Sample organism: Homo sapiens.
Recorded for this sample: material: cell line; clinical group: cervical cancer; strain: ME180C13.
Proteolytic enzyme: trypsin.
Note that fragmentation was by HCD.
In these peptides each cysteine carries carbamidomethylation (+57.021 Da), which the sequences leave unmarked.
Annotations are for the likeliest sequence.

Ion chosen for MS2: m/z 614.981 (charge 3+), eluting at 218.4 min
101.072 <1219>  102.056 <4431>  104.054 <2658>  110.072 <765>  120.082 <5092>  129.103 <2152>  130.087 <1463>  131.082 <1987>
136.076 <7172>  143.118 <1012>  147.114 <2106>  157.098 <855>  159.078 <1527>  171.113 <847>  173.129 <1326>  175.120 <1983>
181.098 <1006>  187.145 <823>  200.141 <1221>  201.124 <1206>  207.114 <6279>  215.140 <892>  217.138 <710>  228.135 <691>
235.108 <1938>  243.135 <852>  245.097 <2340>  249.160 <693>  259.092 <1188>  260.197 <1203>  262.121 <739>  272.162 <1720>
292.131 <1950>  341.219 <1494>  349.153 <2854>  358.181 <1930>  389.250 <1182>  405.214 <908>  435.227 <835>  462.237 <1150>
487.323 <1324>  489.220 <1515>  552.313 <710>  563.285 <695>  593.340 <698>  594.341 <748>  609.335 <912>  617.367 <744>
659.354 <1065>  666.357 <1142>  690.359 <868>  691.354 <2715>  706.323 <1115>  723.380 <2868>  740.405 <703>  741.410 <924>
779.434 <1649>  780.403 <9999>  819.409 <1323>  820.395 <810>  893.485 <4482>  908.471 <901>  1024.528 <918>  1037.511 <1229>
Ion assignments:
- 104.054: imm M
- 120.082: imm F
- 136.076: imm Y
- 143.118: int(LG-CO)
- 171.113: int(LG)
- 175.120: y1
- 187.145: int(TI-CO)
- 200.141: int(NL-CO)
- 207.114: a2
- 215.140: int(TI)
- 228.135: int(NL)
- 235.108: b2
- 245.097: int(PM[Oxidation])
- 262.121: int(FN)
- 349.153: b3
- 358.181: int(LPM[Oxidation])
- 389.250: y3
- 435.227: int(GYTI)
- 462.237: b4
- 489.220: int(PM[Oxidation]LM)
- 552.313: y4
- 609.335: y5
- 659.354: y13-CH4SO²⁺
- 666.357: y6
- 691.354: y13²⁺
- 706.323: b6
- 723.380: y7
- 780.403: y8
- 819.409: b7
- 893.485: y9
- 1024.528: y10
Rank 1: SFNLPM[Oxidation]LMLGGGGYTIR
Match confidence: 99%
Molecular formula: C82H131N21O23S2 | Explained intensity: 63% | Species: Homo sapiens | Precursor neutral mass: 1841.921 Da | Order not fixed by the main ion series: S1-F2, P5-M6, T15-I16